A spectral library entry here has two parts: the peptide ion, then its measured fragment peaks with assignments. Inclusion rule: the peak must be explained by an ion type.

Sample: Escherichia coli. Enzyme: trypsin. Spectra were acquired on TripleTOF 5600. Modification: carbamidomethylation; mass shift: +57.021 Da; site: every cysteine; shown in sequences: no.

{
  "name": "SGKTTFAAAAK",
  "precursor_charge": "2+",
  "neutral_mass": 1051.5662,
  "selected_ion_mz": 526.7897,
  "mzs": [218.1464, 273.1535, 360.2251, 374.1936, 445.7669, 454.7610, 517.7869, 578.3273, 622.3276, 679.3713, 693.3616, 762.4043, 780.4316],
  "intensities": [13, 27, 13, 22, 13, 20, 35, 33, 13, 100, 13, 27, 93],
  "ann": ["y(2)", "b(3)", "y(4)", "b(8)-NH3++", "y(9)-H2O++", "y(9)++", "parent-H2O++", "y(6)", "b(6)", "y(7)", "b(7)", "y(8)-H2O", "y(8)"]
}
Estimated confidence: near certain, 99%